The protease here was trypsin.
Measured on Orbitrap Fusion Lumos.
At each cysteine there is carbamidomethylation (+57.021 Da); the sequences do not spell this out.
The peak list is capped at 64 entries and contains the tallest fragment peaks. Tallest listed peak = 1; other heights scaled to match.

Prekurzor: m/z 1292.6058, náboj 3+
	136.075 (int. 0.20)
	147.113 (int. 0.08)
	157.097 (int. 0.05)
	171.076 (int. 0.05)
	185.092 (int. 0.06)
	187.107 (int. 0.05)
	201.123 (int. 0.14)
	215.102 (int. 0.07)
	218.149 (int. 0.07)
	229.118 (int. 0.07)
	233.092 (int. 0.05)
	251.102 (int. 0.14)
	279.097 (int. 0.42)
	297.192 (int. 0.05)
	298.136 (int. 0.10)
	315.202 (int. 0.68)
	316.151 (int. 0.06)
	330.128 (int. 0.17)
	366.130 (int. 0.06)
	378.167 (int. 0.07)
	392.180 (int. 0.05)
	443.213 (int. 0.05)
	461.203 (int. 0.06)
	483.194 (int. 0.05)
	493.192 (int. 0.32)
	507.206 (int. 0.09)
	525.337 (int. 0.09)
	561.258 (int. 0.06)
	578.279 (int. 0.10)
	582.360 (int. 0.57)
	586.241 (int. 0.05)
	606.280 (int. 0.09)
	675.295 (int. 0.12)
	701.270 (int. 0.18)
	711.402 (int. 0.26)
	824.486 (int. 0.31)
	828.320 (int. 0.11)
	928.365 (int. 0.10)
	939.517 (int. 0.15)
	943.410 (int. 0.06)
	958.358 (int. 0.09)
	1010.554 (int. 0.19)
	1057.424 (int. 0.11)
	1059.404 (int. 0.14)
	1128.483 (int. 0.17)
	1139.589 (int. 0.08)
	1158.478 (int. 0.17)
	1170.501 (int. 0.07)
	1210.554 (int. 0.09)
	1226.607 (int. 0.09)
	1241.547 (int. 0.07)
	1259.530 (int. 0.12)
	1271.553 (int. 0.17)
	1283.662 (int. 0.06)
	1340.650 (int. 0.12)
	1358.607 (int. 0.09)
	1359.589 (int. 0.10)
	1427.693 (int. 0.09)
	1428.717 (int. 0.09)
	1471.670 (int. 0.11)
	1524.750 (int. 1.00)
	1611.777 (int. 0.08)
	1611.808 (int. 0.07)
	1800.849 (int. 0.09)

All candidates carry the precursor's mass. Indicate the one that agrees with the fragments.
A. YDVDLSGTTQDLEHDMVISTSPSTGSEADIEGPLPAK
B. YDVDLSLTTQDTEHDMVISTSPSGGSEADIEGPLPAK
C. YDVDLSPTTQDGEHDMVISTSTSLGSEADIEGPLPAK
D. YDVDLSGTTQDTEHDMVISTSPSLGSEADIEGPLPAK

B
Ion types: b and y; matched: 16 for A, 20 for B, 16 for C and 16 for D.

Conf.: 0.99
Fragment annotation: imm(Y) at 136.075 | y1 at 147.113 | internal-SP-CO at 157.097 | internal-SP at 185.092 | internal-DV-CO at 187.107 | y2-NH3 at 201.123 | internal-DV at 215.102 | y2 at 218.149 | internal-DL at 229.118 | a2 at 251.102 | b2 at 279.097 | y3-H2O at 297.192 | y3 at 315.202 | internal-DLS at 316.151 | internal-DVD at 330.128 | b3 at 378.167 | internal-DVDL at 443.213 | b4 at 493.192 | y5 at 525.337 | a5 at 578.279 | y6 at 582.360 | b5 at 606.280 | b6-H2O at 675.295 | y7 at 711.402 | y8 at 824.486 | y9 at 939.517 | y10 at 1010.554 | y11 at 1139.589 | y12 at 1226.607 | y13 at 1283.662 | y14 at 1340.650 | y15 at 1427.693 | y16 at 1524.750 | y17 at 1611.777